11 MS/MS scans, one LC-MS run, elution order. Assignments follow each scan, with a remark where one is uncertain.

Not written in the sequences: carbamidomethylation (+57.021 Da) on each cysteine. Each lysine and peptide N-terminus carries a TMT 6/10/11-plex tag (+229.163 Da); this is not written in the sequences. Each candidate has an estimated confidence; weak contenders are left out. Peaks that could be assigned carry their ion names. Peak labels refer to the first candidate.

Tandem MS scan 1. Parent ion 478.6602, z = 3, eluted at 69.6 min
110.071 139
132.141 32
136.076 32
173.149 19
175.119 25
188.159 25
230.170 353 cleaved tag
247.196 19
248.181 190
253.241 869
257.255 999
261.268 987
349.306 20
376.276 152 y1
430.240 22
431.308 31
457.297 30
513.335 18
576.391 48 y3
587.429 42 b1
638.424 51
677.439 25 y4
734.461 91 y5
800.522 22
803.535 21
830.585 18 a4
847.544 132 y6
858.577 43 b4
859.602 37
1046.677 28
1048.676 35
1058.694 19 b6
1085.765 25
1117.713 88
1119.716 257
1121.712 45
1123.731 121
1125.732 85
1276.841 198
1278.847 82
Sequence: KLGTVTK
P(correct): 0.90
Close rivals: none in contention

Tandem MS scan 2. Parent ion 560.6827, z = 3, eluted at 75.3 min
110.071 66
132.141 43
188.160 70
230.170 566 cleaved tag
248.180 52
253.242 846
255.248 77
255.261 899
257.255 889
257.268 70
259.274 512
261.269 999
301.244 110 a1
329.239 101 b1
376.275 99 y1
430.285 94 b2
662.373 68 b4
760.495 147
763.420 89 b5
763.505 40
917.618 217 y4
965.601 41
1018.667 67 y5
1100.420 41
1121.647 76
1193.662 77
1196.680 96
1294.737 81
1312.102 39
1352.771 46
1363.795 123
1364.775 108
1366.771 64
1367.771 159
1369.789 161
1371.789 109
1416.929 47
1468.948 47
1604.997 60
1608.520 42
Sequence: VTMTTPSKK
P(correct): 0.90
Close rivals: none in contention

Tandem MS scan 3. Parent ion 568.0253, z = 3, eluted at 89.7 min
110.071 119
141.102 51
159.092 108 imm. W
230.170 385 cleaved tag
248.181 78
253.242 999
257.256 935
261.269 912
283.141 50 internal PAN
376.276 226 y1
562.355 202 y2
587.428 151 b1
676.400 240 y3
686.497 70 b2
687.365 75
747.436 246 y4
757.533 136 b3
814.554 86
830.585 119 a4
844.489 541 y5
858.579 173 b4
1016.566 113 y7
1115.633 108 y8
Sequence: KVATPANWK
P(correct): 0.99
Close rivals: none in contention

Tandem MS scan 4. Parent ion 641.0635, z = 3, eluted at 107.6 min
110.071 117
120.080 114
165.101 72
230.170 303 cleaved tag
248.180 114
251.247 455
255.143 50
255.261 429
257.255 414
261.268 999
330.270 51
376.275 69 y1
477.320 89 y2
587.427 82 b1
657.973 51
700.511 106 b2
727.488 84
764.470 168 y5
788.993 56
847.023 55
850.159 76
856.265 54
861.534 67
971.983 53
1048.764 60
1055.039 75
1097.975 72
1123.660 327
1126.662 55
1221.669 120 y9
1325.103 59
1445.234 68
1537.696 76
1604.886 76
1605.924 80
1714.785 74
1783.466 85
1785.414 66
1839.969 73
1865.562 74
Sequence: KIPCVTSSLTK
P(correct): 0.90
Close rivals: none in contention

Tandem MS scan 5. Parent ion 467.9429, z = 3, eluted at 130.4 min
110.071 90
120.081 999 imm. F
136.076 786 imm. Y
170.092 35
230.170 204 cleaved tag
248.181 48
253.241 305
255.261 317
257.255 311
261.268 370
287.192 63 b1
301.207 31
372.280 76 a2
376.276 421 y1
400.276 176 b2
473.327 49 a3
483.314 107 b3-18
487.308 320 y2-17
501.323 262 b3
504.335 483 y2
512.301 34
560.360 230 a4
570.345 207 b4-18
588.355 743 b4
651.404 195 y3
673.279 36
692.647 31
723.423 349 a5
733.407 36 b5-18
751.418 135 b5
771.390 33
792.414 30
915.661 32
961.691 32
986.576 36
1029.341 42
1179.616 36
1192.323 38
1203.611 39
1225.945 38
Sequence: GLTSYFQK
P(correct): 0.99
Close rivals: none in contention

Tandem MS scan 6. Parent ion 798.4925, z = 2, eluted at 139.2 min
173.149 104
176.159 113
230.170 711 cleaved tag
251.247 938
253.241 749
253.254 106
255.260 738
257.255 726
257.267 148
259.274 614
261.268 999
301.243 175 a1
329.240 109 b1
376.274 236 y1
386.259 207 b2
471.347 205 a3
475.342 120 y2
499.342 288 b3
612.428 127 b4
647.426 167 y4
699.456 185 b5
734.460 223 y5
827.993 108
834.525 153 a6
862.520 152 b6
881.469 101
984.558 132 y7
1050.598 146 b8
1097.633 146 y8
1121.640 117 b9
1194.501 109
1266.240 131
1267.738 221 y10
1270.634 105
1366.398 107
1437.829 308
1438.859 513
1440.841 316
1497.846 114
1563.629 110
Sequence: VGILSYSTAVK
P(correct): 0.99
Close rivals: none in contention

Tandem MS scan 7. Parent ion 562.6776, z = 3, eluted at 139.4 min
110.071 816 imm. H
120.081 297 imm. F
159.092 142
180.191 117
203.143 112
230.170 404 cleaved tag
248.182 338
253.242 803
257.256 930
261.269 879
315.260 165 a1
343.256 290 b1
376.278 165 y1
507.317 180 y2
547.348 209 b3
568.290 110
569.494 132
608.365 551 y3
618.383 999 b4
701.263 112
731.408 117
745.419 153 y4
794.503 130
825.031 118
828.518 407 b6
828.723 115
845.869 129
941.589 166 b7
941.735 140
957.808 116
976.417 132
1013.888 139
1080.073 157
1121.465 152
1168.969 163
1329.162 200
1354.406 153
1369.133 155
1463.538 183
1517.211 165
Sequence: IFGAPLIHTMK
P(correct): 0.99
Close rivals: none in contention

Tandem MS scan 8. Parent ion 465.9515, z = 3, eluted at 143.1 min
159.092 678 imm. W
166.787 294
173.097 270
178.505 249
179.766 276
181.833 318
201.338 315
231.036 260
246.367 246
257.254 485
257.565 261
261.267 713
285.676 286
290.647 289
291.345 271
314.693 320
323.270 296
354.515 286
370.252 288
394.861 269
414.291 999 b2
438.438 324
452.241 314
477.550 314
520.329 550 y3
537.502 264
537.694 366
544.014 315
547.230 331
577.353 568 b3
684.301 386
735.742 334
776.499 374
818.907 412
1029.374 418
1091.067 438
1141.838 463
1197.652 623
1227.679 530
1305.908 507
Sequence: AIYIWSGK
P(correct): 0.80
Close rivals: none in contention

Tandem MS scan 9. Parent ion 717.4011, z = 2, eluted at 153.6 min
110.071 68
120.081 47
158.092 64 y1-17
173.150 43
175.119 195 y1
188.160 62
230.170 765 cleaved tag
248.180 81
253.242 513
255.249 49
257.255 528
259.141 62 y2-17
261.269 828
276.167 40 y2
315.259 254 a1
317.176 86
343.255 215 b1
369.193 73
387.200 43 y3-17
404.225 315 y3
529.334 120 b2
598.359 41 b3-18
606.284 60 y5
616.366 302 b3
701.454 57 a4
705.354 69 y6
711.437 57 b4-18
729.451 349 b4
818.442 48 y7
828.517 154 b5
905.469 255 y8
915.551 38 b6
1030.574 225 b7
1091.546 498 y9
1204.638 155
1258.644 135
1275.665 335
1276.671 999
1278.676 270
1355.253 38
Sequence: LWSLVSDQTR
P(correct): 0.99
Close rivals: none in contention

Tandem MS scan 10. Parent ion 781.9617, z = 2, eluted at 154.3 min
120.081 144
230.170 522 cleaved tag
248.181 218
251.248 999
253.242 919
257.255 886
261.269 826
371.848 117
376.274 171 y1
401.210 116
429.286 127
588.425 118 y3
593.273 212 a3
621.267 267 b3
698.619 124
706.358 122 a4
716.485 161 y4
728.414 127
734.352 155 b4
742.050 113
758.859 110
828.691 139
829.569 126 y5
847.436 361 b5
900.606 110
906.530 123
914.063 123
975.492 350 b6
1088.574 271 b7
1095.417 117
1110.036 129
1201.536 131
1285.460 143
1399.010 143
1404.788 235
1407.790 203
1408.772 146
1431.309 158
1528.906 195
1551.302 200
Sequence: ACCILQLVK
P(correct): 0.99
Close rivals: none in contention

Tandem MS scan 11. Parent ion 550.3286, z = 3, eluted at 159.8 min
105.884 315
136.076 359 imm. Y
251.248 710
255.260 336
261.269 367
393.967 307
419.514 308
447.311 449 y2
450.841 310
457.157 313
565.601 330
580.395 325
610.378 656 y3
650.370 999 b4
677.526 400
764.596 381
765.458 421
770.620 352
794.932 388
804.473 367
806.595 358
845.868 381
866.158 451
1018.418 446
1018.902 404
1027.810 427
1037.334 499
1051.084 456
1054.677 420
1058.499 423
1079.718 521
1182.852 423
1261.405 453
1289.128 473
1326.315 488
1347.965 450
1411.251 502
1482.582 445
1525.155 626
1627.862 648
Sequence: GSYIIYIYAK
P(correct): 0.90
Close rivals: none in contention

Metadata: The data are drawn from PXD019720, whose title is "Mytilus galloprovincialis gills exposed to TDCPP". The sample was sourced from Mytilus galloprovincialis. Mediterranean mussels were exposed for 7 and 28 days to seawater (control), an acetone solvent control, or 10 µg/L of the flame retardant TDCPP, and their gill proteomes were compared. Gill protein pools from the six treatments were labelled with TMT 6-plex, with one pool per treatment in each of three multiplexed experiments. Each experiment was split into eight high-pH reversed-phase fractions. The sample: run type: fraction series; material: gills; mixed conditions: control, solvent control (acetone) and TDCPP 10 µg/L at 7 and 28 days; extract: high pH reversed-phase peptide fraction; fraction: fraction 8. Digestion enzyme: trypsin. The spectra were recorded on LTQ Orbitrap Elite.